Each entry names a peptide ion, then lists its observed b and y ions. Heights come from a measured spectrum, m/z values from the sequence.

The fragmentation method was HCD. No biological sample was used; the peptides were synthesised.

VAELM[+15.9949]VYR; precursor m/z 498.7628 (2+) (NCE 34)
171.113 999 b2
175.119 320 y1
292.647 58 y4++
300.155 310 b3
338.182 396 y2
349.189 179 y5++
413.239 28 b4
437.251 509 y3
449.229 19 y7++
560.275 24 b5
584.286 538 y4
659.343 6 b6
697.370 579 y5
826.413 689 y6
897.450 669 y7

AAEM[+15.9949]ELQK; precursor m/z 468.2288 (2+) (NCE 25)
143.081 521 b2
147.113 388 y1
272.124 100 b3
275.171 155 y2
332.670 16 y5++
388.255 107 y3
397.192 291 y6++
419.159 22 b4
432.710 431 y7++
517.298 163 y4
548.202 60 b5
661.286 103 b6
664.333 406 y5
789.345 96 b7
793.376 999 y6
864.413 197 y7

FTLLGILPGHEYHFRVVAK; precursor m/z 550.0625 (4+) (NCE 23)
147.113 18 y1
249.123 345 b2
362.207 104 b3
475.292 77 b4
480.590 243 y12+++
510.293 27 y8++
518.284 170 y13+++
532.313 57 b5
555.979 79 y14+++
574.986 999 y15+++
612.681 761 y16+++
645.397 57 b6
650.375 866 y17+++
671.854 39 y11++
684.058 189 y18+++
684.379 200 b18+++
720.381 913 y12++
739.893 103 b13++
776.923 267 y13++
833.465 44 y14++
861.976 497 y15++
918.518 110 y16++

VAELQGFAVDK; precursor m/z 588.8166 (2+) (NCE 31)
147.113 398 y1
171.113 999 b2
262.140 331 y2
300.155 724 b3
361.208 126 y3
413.239 130 b4
432.245 172 y4
439.243 61 y8++
539.282 51 y10++
541.298 111 b5
579.314 79 y5
636.335 553 y6
745.388 52 b7
764.394 248 y7
877.478 205 y8
1006.520 146 y9

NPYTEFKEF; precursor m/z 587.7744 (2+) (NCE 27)
166.086 337 y1
212.103 200 b2
295.129 83 y2
375.166 348 b3
400.695 18 y6++
423.224 240 y3
440.714 14 b7++
476.214 78 b4
482.227 122 y7++
505.235 115 b8++
530.753 999 y8++
570.292 455 y4
605.257 57 b5
699.335 392 y5
752.325 94 b6
800.383 768 y6
880.420 56 b7
963.446 398 y7
1009.463 97 b8
1060.499 58 y8

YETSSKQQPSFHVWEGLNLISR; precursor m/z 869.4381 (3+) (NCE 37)
175.119 205 y1
262.151 53 y2
293.113 415 b2
375.235 53 y3
394.161 75 b3
602.362 75 y5
662.362 69 y11++
696.320 31 b6
710.828 96 b12++
715.446 34 y6
772.468 486 y7
824.378 73 b7
827.939 110 y14++
901.510 341 y8
952.437 82 b8
1020.045 31 y17++
1063.561 34 y18++
1087.589 999 y9
1157.601 28 y20++
1186.658 430 y10
1283.590 87 b11
1323.717 121 y11
1654.870 123 y14

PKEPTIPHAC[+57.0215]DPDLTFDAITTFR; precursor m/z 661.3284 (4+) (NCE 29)
175.119 95 y1
226.155 155 b2
277.153 25 b5++
319.187 22 y5++
322.187 73 y2
355.198 172 b3
423.235 236 y3
485.753 32 y8++
486.269 30 b9++
524.283 999 y4
558.271 82 b15+++
623.798 155 b11++
637.367 464 y5
645.637 37 b17+++
666.382 130 b6
672.324 24 b12++
708.404 405 y6
729.838 454 b13++
756.372 25 y13++
786.380 470 b14++
823.431 519 y7
836.904 309 b15++
900.494 33 b8
910.438 24 b16++
967.951 111 b17++
970.499 228 y8
1003.470 165 b18++
1071.547 43 y9
1246.589 44 b11

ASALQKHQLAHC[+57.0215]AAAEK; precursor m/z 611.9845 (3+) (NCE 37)
147.113 999 y1
159.076 678 b2
230.114 580 b3
276.155 238 y2
347.193 286 y3
393.682 585 y7++
432.738 212 b8++
549.772 218 y10++
618.301 872 y11++
649.297 656 y6
682.349 830 y12++
708.862 238 b13++
744.380 344 b14++
746.378 327 y13++
786.356 860 y7
802.920 255 y14++
857.393 680 y8
864.469 227 b8
970.477 656 y9
1235.595 228 y11

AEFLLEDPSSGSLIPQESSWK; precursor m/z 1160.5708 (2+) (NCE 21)
333.192 22 y2
348.155 52 b3
420.224 19 y3
461.239 75 b4
507.256 50 y4
574.324 87 b5
636.299 20 y5
703.352 76 y13++
703.366 76 b6
818.393 145 b7
861.410 999 y7
930.455 38 y17++
974.494 82 y8
986.997 28 y18++
1002.478 20 b9
1060.531 40 y19++
1087.578 23 y9
1089.510 16 b10
1146.531 15 b11
1174.610 15 y10
1231.632 51 y11
1233.563 30 b12
1318.664 30 y12
1346.647 73 b13
1405.696 21 y13
1459.731 442 b14
1502.749 225 y14
1617.776 100 y15
1746.818 56 y16
1859.902 18 y17

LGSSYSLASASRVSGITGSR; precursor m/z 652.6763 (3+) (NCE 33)
171.113 265 b2
175.119 112 y1
258.145 86 b3
345.177 18 b4
420.220 15 y4
510.283 45 y10++
533.304 13 y5
545.802 88 y11++
589.318 234 y12++
590.326 84 y6
624.836 538 y13++
677.358 64 y7
681.378 369 y14++
724.894 999 y15++
776.426 43 y8
779.393 84 b8
806.426 415 y16++
849.942 343 y17++
893.458 352 y18++
921.969 626 y19++

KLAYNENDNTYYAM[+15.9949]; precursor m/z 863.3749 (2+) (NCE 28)
166.053 811 y1
237.090 999 y2
313.223 32 b3
400.154 426 y3
476.287 50 b4
563.217 70 y4
582.270 173 b10++
590.330 19 b5
719.372 36 b6
833.415 29 b7
948.442 59 b8
1062.485 50 b9
1163.533 138 b10
1326.596 188 b11
1489.659 68 b12

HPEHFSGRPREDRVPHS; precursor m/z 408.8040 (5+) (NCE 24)
106.050 293 y1
235.119 180 b2
243.109 33 y2
251.114 262 b4++
298.169 119 y5++
324.648 49 b5++
340.162 41 y3
355.683 410 y6++
364.162 185 b3
364.856 22 y9+++
401.204 136 b10+++
435.897 80 y11+++
439.230 73 y4
444.218 374 b11+++
464.908 583 y12+++
482.560 154 b12+++
501.220 220 b4
513.931 999 y13+++
559.617 441 y14+++
567.617 50 b14+++
595.331 32 y5
599.968 225 b15+++
602.631 325 y15+++

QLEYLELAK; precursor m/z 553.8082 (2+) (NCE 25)
147.113 212 y1
218.150 261 y2
242.150 265 b2
287.184 22 y5++
331.234 370 y3
368.716 84 y6++
371.193 88 b3
433.237 78 y7++
460.277 817 y4
489.779 40 y8++
534.256 18 b4
573.361 999 y5
647.340 12 b5
736.424 996 y6
776.383 16 b6
865.467 974 y7
889.467 12 b7
960.504 31 b8
978.551 115 y8